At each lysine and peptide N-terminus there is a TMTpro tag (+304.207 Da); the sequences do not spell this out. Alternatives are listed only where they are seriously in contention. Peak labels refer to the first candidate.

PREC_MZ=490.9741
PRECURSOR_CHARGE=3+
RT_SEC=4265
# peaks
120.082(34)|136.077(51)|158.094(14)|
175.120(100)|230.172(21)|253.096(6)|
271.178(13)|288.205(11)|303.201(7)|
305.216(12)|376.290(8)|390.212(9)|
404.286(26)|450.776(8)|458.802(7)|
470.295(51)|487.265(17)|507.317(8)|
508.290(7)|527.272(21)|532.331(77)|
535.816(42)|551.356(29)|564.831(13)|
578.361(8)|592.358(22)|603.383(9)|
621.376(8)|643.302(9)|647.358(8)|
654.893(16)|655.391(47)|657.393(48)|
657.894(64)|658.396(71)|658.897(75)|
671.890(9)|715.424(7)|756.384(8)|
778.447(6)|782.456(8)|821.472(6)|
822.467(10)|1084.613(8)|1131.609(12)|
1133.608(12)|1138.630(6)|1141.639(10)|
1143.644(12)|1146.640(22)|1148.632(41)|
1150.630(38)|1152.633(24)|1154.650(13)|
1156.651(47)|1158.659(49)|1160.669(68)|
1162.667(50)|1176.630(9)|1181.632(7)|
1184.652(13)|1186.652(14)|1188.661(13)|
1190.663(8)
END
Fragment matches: 175.120: y1 +R, 288.205: y2 +I, 532.331: y4 +MI, 647.358: y5 +D, 470.295: b3 2+ +SKD, 535.816: b4 2+ +M, 592.358: b5 2+ +I, 158.094: y1-NH3, 271.178: y2-NH3, 305.216: intact tag
Likeliest peptide: SKDMIIR - high, 95%
Modified residues: only the fixed ones
Intensity explained: 23%
Backbone bonds with an ion: 5 of 6
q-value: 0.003
Protein match: Medium-chain acyl-CoA ligase ACSF2, mitochondrial (Acsf2, Q8VCW8)
Residues: 509-515
Protein's organism: Mus musculus
Observed mass: 1469.900 Da

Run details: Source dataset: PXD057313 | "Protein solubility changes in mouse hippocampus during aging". The sample was obtained from Mus musculus. Recorded for this sample: run type: fraction series; material: hippocampus; fraction: 9. Peptides were generated by digestion with trypsin. Instrument: Orbitrap Exploris 480, HCD.